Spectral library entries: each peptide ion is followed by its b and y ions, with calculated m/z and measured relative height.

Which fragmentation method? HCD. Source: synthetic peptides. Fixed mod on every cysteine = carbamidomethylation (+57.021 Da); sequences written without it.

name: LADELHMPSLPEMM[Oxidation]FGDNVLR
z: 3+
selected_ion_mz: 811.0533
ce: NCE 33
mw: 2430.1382
mz_values: [175.119,185.128,288.203,300.155,387.271,429.198,484.237,501.314,616.341,662.805,667.326,673.363,679.341,810.381,820.431,967.467,994.466,1098.507,1107.550,1227.550,1324.602,1333.646]
intensity_values: [541,265,178,84,78,53,62,431,126,408,106,818,450,958,999,362,246,353,504,61,205,185]
annotation: ["y1","b2","y2","b3","y3","b4","y8++","y4","y5","y11++","b12++","y6","b6","b7","y7","y8","b9","y9","b10","y10","y11","b12"]

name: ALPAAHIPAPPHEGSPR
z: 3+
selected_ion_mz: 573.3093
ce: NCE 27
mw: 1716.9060
mz_values: [175.119,185.128,341.667,390.193,416.225,424.255,438.720,470.274,522.765,545.268,561.314,579.307,587.330,647.836,651.851,674.398,682.327,683.355,718.873,767.400,779.379,842.488,876.432,1044.522]
intensity_values: [48,238,48,48,143,48,999,48,571,238,95,238,48,143,48,190,143,95,95,999,285,190,143,714]
annotation: ["y1","b2","y6++","y7++","y4","b5","y8++","b10++","y10++","y5","b6","y11++","b12++","y12++","b13++","b7","y6","y13++","y14++","y15++","y7","b9","y8","y10"]

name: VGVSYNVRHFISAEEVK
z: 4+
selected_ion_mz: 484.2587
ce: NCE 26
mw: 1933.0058
mz_values: [147.113,157.097,246.181,375.224,387.205,504.266,506.770,531.279,560.290,575.304,580.304,593.313,608.328,612.320,657.862,662.336,714.883,715.881,775.420,780.402,796.415,839.931,844.923,922.488]
intensity_values: [50,130,130,10,10,20,70,80,230,30,60,250,30,999,30,270,90,30,70,20,140,450,40,20]
annotation: ["y1","b2","y2","y3","b10+++","y4","b9++","y13+++","y14+++","y5","b10++","y15+++","y10++","y16+++","y11++","y6","y12++","b13++","y7","b14++","y13++","y14++","b15++","y8"]

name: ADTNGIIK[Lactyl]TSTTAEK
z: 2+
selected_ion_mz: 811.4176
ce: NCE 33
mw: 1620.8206
mz_values: [147.113,187.071,276.155,288.119,347.193,448.240,469.245,525.787,549.288,636.320,737.368,738.365,937.484,1050.568,1073.547,1163.652,1220.673]
intensity_values: [603,166,72,101,123,118,105,78,120,244,754,223,999,903,75,150,134]
annotation: ["y1","b2","y2","b3","y3","y4","y8++","y9++","y5","y6","y7","b14++","y8","y9","b10","y10","y11"]

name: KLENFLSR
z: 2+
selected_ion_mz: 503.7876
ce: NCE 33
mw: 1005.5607
mz_values: [175.119,242.186,262.151,371.229,375.235,522.303,632.340,636.346,745.424,765.389,878.473]
intensity_values: [149,51,66,35,89,114,18,341,12,999,936]
annotation: ["y1","b2","y2","b3","y3","y4","b5","y5","b6","y6","y7"]

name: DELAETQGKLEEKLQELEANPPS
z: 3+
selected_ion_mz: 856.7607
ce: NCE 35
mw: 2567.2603
mz_values: [203.103,245.077,300.155,358.161,414.198,429.198,558.241,659.288,921.460,1042.523,1078.042,1085.547,1135.063,1214.590]
intensity_values: [360,210,999,150,20,80,40,20,20,10,20,20,40,10]
annotation: ["y2","b2","y3","b3","y4","b4","b5","b6","b16++","b18++","b19++","b10","b20++","b11"]

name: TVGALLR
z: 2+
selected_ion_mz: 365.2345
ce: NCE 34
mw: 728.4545
mz_values: [175.119,201.123,258.145,288.203,329.182,401.287,472.324]
intensity_values: [999,892,28,132,9,37,7]
annotation: ["y1","b2","b3","y2","b4","y3","y4"]

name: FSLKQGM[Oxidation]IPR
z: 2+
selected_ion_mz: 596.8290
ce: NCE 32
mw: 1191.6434
mz_values: [175.119,235.108,272.172,331.187,348.192,359.189,385.256,423.237,476.287,479.779,523.295,532.291,589.313,604.345,661.367,717.371,808.402,845.466,921.486,958.550,1045.582]
intensity_values: [140,290,310,30,20,10,80,509,70,320,470,50,679,210,20,999,20,420,40,120,40]
annotation: ["y1","b2","y2","b6++","b3","y6++","y3","y7++","b4","y8++","y9++","y4","y5","b5","b6","y6","b7","y7","b8","y8","y9"]